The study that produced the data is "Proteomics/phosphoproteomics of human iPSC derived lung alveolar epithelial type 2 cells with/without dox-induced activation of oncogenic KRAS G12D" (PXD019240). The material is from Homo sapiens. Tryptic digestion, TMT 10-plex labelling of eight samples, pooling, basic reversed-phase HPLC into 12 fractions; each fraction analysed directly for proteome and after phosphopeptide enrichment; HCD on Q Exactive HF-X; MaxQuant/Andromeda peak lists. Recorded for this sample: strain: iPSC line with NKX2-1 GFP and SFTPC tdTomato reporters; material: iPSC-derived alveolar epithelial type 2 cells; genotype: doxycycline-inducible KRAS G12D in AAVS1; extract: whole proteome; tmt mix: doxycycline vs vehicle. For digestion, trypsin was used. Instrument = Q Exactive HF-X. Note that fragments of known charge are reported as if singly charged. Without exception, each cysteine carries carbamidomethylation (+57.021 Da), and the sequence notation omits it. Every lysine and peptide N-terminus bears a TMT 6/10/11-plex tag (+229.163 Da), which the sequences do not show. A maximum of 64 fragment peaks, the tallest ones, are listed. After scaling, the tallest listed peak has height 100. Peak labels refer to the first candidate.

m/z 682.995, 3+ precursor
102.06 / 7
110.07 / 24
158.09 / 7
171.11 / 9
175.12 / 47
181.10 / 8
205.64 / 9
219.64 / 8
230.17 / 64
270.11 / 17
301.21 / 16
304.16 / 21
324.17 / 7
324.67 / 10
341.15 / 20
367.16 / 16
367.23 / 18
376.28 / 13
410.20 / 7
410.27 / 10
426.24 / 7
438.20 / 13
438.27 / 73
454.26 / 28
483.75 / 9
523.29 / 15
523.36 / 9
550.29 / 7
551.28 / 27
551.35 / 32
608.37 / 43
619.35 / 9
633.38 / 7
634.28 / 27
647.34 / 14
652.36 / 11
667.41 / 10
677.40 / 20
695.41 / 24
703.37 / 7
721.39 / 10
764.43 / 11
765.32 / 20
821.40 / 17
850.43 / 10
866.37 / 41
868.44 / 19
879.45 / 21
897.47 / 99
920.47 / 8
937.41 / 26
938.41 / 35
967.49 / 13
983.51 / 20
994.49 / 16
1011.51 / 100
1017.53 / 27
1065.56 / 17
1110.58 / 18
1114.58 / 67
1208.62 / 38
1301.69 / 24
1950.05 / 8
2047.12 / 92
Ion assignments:
y1: 175.12
y2: 304.16
y5: 634.28
y6: 765.32
y7: 866.37
y8: 937.41
b1: 301.21
b2: 438.27
b2++: 219.64
b3: 551.35
b4: 608.37
b5: 695.41
b7: 897.47
b8: 1011.51
b9: 1110.58
y1-NH3: 158.09
b5-H2O: 677.40
b6-H2O: 764.43
b7-H2O: 879.45
b8-NH3: 994.49
a2: 410.27
a3: 523.36
a5: 667.41
a8: 983.51
internal LG: 171.11
E immonium: 102.06
H immonium: 110.07
whole tag: 230.17
Putative IDs: {"AHLGSSDNVATMSNEER": "99%"}
Mods: only the fixed ones
Calculated mass: 2045.9639 Da
Share of listed intensity explained: 55%
Cleavages seen: 13 of 16
Protein match: Soluble lamin-associated protein of 75 kDa (FAM169A, Q9Y6X4)
Position in protein: 522-538
Neutral mass: 2045.963 Da
Residues the ladder does not order: S6-D7, S13-E15